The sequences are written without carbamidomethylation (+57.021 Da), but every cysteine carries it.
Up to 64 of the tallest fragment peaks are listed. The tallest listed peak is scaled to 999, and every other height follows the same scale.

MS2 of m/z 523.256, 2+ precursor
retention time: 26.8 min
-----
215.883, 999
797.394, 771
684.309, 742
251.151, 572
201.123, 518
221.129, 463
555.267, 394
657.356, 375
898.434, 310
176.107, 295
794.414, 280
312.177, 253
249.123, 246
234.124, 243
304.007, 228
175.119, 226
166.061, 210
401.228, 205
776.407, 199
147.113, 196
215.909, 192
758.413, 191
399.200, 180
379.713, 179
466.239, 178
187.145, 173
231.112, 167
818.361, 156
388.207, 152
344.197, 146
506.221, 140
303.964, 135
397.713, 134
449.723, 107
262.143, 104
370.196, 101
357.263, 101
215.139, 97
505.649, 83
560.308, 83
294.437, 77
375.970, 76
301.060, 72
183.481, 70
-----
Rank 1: FTIENEHR [firm]
PTMs: none | Formula: C45H68N14O15 | Calculated mass: 1044.4989 Da | Bonds covered: 6 of 7 | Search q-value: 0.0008 | From protein: Phospholipid scramblase (si:ch73-206p6.1, X1WGC6) | Residues: 139-146 | Residues the ladder does not order: N5-E6
Annotated peaks: 797.39 y6, 684.31 y5, 221.13 a2, 555.27 y4, 898.43 y7, 312.18 y2, 249.12 b2, 175.12 y1, 399.20 y6^2, 231.11 b2-H2O, 344.20 b3-H2O, 449.72 y7^2

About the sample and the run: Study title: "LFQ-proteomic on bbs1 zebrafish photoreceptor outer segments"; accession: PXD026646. Sample source (organism): Danio rerio. Experimental condition: material: photoreceptor outer segments (retina); genotype: bbs1 knockout; time: adult, 5 months; extract: sucrose gradient enriched outer segments. Peptides were produced with trypsin as the protease. Instrument: Q Exactive HF, HCD.